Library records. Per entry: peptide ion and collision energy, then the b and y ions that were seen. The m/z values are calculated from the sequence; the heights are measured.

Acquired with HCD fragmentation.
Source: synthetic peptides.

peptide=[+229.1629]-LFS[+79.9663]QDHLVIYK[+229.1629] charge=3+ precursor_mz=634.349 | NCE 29
343.254	0.030 "b(1)"
376.276	0.340 "y(1)"
432.791	0.020 "y(5) 2+"
490.323	0.020 "b(2)"
501.321	0.100 "y(6) 2+"
519.236	0.750 "b(6) 2+"
539.339	0.820 "y(2)"
575.778	0.580 "b(7) 2+"
622.864	0.030 "y(8) 2+"
625.313	0.550 "b(8) 2+"
652.423	1.000 "y(3)"
681.855	0.150 "b(9) 2+"
751.492	0.840 "y(4)"
864.576	0.200 "y(5)"
900.407	0.070 "b(5)"

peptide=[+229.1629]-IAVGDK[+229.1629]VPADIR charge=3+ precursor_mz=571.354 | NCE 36
175.119	0.120 "y(1)"
288.203	1.000 "y(2)"
343.254	0.080 "b(1)"
414.291	0.060 "b(2)"
513.360	0.040 "b(3)"
514.327	0.060 "y(7) 2+"
521.837	0.060 "b(6) 2+"
570.381	0.020 "b(4)"
655.416	0.020 "b(9) 2+"
685.408	0.100 "b(5)"
712.929	0.460 "b(10) 2+"
769.471	0.010 "b(11) 2+"

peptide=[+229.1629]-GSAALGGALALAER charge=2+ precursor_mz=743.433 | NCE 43
175.119	0.715 "y(1)"
287.192	0.182 "b(1)"
304.162	0.058 "y(2)"
374.224	0.292 "b(2)"
375.199	0.080 "y(3)"
429.246	0.015 "y(9) 2+"
445.261	0.372 "b(3)"
516.298	0.533 "b(4)"
559.320	0.095 "y(5)"
629.382	0.182 "b(5)"
672.404	0.051 "y(6)"
686.403	0.109 "b(6)"
743.425	1.000 "b(7)"
800.462	0.058 "y(8)"
814.462	0.730 "b(8)"
857.484	0.204 "y(9)"
927.546	0.212 "b(9)"
970.568	0.124 "y(10)"
998.583	0.161 "b(10)"
1041.605	0.102 "y(11)"
1111.667	0.029 "b(11)"
1112.642	0.073 "y(12)"
1182.704	0.015 "b(12)"
1199.674	0.044 "y(13)"

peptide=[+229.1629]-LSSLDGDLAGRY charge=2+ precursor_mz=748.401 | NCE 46
182.081	0.130 "y(1)"
338.182	0.100 "y(2)"
343.254	0.730 "b(1)"
395.204	0.120 "y(3)"
430.286	0.550 "b(2)"
466.241	0.130 "y(4)"
517.318	0.730 "b(3)"
579.325	1.000 "y(5)"
630.402	0.270 "b(4)"
694.352	0.030 "y(6)"
745.429	0.440 "b(5)"
751.373	0.510 "y(7)"
802.451	0.140 "b(6)"
866.400	0.040 "y(8)"
917.478	0.920 "b(7)"
979.484	0.020 "y(9)"
1030.562	0.040 "b(8)"
1066.516	0.020 "y(10)"
1101.599	0.010 "b(9)"
1153.548	0.040 "y(11)"
1158.620	0.040 "b(10)"

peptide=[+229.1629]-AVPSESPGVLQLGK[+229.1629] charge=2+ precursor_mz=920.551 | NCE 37
301.207	1.000 "b(1)"
376.276	0.120 "y(1)"
400.276	0.790 "b(2)"
433.297	0.280 "y(2)"
497.328	0.010 "b(3)"
520.837	0.030 "y(8) 2+"
546.381	0.200 "y(3)"
584.361	0.040 "b(4)"
674.440	0.140 "y(4)"
713.403	0.120 "b(5)"
720.917	0.010 "y(12) 2+"
787.524	0.150 "y(5)"
800.435	0.100 "b(6)"
886.592	0.030 "y(6)"
943.614	0.030 "y(7)"
954.509	0.040 "b(8)"
1040.667	0.190 "y(8)"
1053.578	0.050 "b(9)"
1127.699	0.070 "y(9)"
1166.662	0.030 "b(10)"
1256.741	0.020 "y(10)"
1294.720	0.020 "b(11)"
1343.773	0.020 "y(11)"
1440.826	0.170 "y(12)"
1539.894	0.010 "y(13)"

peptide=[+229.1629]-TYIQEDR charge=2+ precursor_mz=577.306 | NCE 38
175.119	1.000 "y(1)"
274.127	0.010 "y(4) 2+"
290.146	0.490 "y(2)"
331.218	0.220 "b(1)"
419.188	0.040 "y(3)"
494.281	0.450 "b(2)"
547.247	0.060 "y(4)"
607.365	0.400 "b(3)"
660.331	0.090 "y(5)"
735.424	0.230 "b(4)"
823.394	0.150 "y(6)"
864.466	0.210 "b(5)"
979.493	0.280 "b(6)"

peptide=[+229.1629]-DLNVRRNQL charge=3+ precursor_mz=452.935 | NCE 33
132.102	0.120 "y(1)"
343.706	0.020 "y(5) 2+"
345.197	0.810 "b(1)"
393.241	0.070 "y(6) 2+"
414.250	0.130 "b(5) 2+"
450.262	0.430 "y(7) 2+"
458.281	0.540 "b(2)"
492.301	0.110 "b(6) 2+"
506.804	1.000 "y(8) 2+"
530.305	0.090 "y(4)"
549.323	0.350 "b(7) 2+"
572.324	0.460 "b(3)"
671.393	0.070 "b(4)"

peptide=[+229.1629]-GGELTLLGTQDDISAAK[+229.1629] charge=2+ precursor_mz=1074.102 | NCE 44
287.192	0.150 "b(1)"
344.213	0.180 "b(2)"
376.276	0.620 "y(1)"
447.313	0.460 "y(2)"
473.256	1.000 "b(3)"
518.350	0.210 "y(3)"
586.340	0.630 "b(4)"
605.382	0.420 "y(4)"
687.387	0.990 "b(5)"
718.466	0.270 "y(5)"
800.472	0.610 "b(6)"
833.493	0.120 "y(6)"
913.556	0.290 "b(7)"
948.520	0.120 "y(7)"
970.577	0.100 "b(8)"
1234.648	0.110 "y(10)"
1429.737	0.090 "b(12)"